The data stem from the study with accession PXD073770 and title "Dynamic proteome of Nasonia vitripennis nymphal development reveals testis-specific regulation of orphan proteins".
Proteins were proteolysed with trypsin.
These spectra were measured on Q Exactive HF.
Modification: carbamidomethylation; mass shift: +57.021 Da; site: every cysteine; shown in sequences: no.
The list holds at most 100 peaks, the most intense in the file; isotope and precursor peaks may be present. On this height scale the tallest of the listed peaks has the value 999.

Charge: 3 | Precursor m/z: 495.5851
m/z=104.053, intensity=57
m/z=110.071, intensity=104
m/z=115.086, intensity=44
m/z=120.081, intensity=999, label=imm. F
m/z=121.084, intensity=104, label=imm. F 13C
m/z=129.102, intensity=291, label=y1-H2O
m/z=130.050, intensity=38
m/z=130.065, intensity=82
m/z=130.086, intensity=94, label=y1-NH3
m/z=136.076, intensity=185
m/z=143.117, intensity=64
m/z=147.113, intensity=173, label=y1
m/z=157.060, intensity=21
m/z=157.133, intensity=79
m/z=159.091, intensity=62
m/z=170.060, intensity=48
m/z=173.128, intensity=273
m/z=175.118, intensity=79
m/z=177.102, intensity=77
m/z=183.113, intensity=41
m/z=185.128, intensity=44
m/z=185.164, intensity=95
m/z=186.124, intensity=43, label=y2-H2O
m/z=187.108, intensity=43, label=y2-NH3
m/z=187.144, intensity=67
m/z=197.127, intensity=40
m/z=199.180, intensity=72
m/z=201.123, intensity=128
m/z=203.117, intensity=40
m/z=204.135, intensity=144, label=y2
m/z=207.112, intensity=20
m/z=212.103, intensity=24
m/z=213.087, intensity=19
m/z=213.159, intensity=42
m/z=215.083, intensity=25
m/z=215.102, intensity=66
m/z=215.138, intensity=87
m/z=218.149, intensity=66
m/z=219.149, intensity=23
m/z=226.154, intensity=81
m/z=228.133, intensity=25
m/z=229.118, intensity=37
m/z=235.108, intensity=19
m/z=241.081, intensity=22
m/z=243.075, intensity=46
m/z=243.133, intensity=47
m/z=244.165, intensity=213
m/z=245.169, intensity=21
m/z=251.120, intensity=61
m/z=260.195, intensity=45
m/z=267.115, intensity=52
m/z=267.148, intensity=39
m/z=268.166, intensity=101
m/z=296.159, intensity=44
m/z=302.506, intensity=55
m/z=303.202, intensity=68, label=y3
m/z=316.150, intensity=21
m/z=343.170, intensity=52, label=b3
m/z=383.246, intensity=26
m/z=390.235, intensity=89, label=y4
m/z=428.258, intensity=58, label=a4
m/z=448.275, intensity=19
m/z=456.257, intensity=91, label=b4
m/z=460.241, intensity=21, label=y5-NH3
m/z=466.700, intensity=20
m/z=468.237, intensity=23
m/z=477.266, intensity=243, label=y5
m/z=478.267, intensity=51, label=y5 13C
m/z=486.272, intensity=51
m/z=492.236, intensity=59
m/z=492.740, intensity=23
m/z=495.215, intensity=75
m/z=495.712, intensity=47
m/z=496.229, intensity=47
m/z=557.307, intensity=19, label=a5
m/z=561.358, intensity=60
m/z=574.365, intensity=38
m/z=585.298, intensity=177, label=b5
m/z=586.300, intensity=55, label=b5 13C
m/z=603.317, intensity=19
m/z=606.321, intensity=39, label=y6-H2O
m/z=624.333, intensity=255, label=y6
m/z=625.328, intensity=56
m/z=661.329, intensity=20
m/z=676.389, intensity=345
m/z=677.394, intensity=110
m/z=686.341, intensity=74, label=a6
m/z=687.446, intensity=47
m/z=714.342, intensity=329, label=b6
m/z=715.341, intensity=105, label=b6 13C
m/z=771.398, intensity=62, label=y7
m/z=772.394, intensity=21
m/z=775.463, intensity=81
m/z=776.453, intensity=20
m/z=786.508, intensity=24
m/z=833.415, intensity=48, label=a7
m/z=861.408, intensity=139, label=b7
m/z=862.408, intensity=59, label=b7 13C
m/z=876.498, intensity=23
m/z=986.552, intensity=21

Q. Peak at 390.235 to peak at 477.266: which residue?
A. With a residue mass of 87.032, serine (S) matches the gap of 87.031.

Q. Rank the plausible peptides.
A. ARDLEEFFSSVGK (confidence 99%)

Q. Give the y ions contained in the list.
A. y1, y2, y3, y4, y5, y6 and y7.

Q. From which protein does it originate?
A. RRM domain-containing protein (A0A7M7QA77), residues 199 to 211 (shared; other genes: 8).

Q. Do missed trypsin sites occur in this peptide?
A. Cleavage did not occur after R2; the total is 1.